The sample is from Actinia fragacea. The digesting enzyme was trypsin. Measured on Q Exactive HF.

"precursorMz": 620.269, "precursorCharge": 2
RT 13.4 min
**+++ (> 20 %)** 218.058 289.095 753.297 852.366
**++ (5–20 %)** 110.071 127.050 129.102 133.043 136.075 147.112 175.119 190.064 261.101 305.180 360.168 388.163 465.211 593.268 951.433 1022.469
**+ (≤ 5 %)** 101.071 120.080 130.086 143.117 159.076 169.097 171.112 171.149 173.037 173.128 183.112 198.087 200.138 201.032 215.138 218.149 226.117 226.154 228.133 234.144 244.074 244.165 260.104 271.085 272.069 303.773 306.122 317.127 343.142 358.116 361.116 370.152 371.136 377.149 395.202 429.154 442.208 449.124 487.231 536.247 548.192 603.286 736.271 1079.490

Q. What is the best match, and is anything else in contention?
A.
#1 C[Carbamidomethyl]GAVVC[Carbamidomethyl]GAC[Carbamidomethyl]SAK (firm)

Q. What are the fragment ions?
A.
- 289.095: b3
- 852.366: y8
- 218.058: b2
- 753.297: y7
- 388.163: b4
- 593.268: y6
- 951.433: y9
- 129.102: y1-H2O
- 133.043: a1
- 465.211: y4
- 360.168: a4
- 147.112: y1
- 305.180: y3
- 1022.469: y10
- 261.101: a3
- 190.064: a2
- 449.124: int. C[Carbamidomethyl]GAC[Carbamidomethyl]
- 536.247: y5
- 130.086: y1-NH3
- 736.271: y7-NH3
- 1079.490: y11
- 228.133: int. GAV
- 487.231: b5
- 317.127: int. VC[Carbamidomethyl]G
- 218.149: y2
- 260.104: int. VC[Carbamidomethyl]
- 159.076: int. SA
- 171.112: int. AV
- 143.117: int. AV-CO
- 271.085: b3-H2O
- 200.138: y2-H2O
- 370.152: b4-H2O
- 377.149: y7++